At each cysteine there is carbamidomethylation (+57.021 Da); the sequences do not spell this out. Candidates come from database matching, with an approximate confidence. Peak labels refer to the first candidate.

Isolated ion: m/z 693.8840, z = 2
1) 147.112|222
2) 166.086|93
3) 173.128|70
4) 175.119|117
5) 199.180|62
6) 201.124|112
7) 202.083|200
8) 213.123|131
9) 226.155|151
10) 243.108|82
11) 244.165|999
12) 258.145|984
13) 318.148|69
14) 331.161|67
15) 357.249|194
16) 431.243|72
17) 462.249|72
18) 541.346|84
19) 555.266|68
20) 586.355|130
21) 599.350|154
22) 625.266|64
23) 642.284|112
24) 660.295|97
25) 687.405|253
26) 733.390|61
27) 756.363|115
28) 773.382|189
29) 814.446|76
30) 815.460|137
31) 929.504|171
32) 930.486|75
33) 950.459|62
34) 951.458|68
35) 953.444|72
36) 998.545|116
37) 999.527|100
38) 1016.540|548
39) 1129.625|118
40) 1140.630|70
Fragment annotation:
ion	m/z
y1 +K	147.112
y2 +P	244.165
y3 +L	357.249
y6 +SAA	586.355
y7 +T	687.405
y8 +Q	815.460
y9 +N	929.504
y10 +S	1016.540
y11 +L	1129.625
b3 +SGL	258.145
y2-H2O	226.155
int(LS-CO)	173.128
int(LS)	201.124
int(SN)	202.083
int(NQ)	243.108
int(TSAA)	331.161
Call: SGLLSNQTSAALPK (99%)
Modified residues: none
Chemical formula: C59H103N17O21
Mass error: +1.4 ppm
Explained intensity: 67%
Backbone bonds with an ion: 9 of 13
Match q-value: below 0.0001
Protein match: Argininosuccinate synthase (argG, Q1LAP1)
Location: 425-438
Protein's organism: Cupriavidus metallidurans
Neutral mass: 1385.753 Da
Further peaks fit a co-eluting peptide: VM(ox)AALAGTDVPVAR (2+, m/z 693.87): y1 175.119, b3 318.148, y5 541.346, y8 814.446, y12 1140.630

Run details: This one is from Cupriavidus metallidurans CH34. Sample conditions: medium: Tris-buffered mineral salt medium with sodium gluconate. Proteins were proteolysed with trypsin. Fragmentation: HCD; instrument: Orbitrap Exploris 480.